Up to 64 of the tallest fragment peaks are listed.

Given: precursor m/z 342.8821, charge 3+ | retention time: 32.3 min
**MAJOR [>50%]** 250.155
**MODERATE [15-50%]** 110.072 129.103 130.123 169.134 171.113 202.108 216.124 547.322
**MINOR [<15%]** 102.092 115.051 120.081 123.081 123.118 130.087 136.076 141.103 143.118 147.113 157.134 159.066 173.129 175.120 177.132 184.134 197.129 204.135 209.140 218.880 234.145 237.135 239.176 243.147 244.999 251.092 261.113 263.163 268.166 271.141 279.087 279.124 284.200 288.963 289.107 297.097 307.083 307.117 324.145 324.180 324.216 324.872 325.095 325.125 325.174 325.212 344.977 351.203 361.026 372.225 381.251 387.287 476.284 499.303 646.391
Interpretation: VALPVAK[GG]SK
Chance of being right: 99%
Next best: n/a
PTMs: a diglycine remnant of ubiquitin on K7
Theoretical neutral mass: 1025.6233 Da
Matched intensity: 22%
Bonds covered: 7 of 8
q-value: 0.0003
Protein: SCAN domain-containing protein 3 (SCAND3, Q6R2W3)
Location: 826-834
Species: Homo sapiens
Precursor neutral mass: 1025.624 Da
Fragment matches: 129.10 y1-H2O; 130.09 y1-NH3; 143.12 a2; 147.11 y1; 171.11 b2; 234.15 y2; 284.20 b3; 372.23 y6^2+; 381.25 b4; 476.28 y3; 547.32 y4; 646.39 y5

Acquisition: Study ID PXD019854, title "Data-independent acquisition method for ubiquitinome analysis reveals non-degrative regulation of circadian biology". The material is from Homo sapiens. Sample details: strain: U2OS; material: cells; treatment: MG132 (proteasome inhibitor); dose: 10 µM; time: 4 h; medium: DMEM with 10% fetal bovine serum; extract: diGly (K-ε-GG) antibody enrichment; fraction: pool P2. Digestion protease: trypsin. Measured on Q Exactive (HCD).